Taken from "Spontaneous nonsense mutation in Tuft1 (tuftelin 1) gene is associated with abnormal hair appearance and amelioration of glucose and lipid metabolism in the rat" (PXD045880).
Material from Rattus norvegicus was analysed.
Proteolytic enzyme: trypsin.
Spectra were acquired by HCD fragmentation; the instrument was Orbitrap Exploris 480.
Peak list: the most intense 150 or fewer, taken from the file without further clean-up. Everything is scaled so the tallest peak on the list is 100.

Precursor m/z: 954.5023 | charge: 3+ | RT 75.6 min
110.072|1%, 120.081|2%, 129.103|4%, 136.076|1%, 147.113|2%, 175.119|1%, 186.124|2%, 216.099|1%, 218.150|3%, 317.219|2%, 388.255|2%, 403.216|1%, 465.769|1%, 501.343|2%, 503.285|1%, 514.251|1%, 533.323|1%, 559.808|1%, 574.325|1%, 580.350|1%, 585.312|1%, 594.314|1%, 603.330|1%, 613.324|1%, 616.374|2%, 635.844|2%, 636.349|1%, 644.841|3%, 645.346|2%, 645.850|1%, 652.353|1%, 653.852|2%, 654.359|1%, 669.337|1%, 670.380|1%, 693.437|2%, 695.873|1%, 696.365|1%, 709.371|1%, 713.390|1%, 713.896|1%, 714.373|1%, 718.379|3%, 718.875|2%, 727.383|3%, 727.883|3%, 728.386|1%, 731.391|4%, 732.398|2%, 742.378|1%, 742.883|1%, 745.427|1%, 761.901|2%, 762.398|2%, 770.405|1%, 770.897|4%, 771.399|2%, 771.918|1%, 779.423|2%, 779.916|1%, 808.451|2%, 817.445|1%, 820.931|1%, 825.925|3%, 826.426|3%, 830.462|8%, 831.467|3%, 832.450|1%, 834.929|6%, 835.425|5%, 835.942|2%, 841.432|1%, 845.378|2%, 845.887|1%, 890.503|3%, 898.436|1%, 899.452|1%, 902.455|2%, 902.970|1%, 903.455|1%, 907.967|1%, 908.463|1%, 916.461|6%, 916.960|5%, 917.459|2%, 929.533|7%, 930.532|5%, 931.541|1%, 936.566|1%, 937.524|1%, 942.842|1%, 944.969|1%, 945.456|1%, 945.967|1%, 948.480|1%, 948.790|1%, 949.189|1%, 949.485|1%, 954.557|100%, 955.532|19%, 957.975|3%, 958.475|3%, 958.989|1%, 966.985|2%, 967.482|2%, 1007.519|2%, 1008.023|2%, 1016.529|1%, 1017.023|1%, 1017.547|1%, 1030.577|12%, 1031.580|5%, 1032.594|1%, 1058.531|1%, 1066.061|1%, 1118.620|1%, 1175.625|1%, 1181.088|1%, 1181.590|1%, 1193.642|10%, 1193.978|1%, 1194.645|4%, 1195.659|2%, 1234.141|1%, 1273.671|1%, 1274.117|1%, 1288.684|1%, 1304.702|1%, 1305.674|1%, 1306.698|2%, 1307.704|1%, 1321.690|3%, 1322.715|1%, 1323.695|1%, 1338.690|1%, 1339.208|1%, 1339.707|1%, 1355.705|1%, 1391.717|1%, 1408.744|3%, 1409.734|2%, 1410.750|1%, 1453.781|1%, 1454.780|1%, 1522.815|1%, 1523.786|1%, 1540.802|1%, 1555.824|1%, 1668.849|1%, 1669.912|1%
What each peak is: y1 147.113 | y2 218.150 | y3 317.219 | y4 388.255 | y5 501.343 | y6 616.374 | y7 731.391 | y8 830.462 | y9 929.533 | y10 1030.577 | y11 1193.642 | y12 1321.690 | y13 1408.744 | y14 1555.824 | y24^2 1338.690 | b2 186.124 | b5 533.323 | b6 670.380 | b7 817.445 | b8^2 465.769 | b9 1017.547 | b10 1118.620 | b10^2 559.808 | b11^2 603.330 | b12 1306.698 | b12^2 653.852 | b13 1453.781 | b13^2 727.383 | b14 1540.802 | b14^2 770.897 | b15 1668.849 | b15^2 834.929 | b16^2 916.461 | b17^2 966.985 | b18^2 1016.529 | b19^2 1066.061 | b21^2 1181.088 | y1-H2O 129.103 | y7-H2O 713.390 | y7-NH3 714.373 | y11-H2O 1175.625 | y12-H2O^2 652.353 | y13-NH3 1391.717 | y13-H2O^2 695.873 | y13-NH3^2 696.365 | b11-H2O^2 594.314 | b12-H2O 1288.684 | b12-H2O^2 644.841 | b13-H2O^2 718.379 | b14-NH3 1523.786 | b14-H2O^2 761.901 | b14-NH3^2 762.398 | b15-H2O^2 825.925 | b17-H2O^2 957.975 | b18-H2O^2 1007.519 | p-H2O^3 948.480 | int(SQ) 216.099 | imm. H 110.072 | imm. F 120.081 | imm. Y 136.076 | b12-H2O^2 13C 645.346 | b12-H2O^2 13C2 645.850 | b12^2 13C 654.359 | b13-H2O^2 13C 718.875 | b13^2 13C 727.883 | b13^2 13C2 728.386 | y7 13C 732.398 | b14^2 13C 771.399 | b15-H2O^2 13C 826.426 | y8 13C 831.467 | b15^2 13C 835.425 | b16^2 13C 916.960 | b16^2 13C2 917.459 | y9 13C 930.532 | y9 13C2 931.541 | b17-H2O^2 13C 958.475 | b17^2 13C 967.482 | b18-H2O^2 13C 1008.023 | b18^2 13C 1017.023 | y10 13C 1031.580 | b21^2 13C 1181.590 | y11 13C 1194.645 | y11 13C2 1195.659 | b12 13C 1307.704 | b13 13C 1454.780
Match: GKPIHHFISTSTFSQYTVVDDIAVAK, probability 99%
Mods: none; Molecular formula: C131H201N33O39; Theoretical neutral mass: 2860.4759 Da; Mass error: +3.2 ppm; Share of listed intensity explained: 52%; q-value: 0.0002; Measured neutral mass: 2860.485 Da; Stretches of unproven order: G1-K2, P3-H5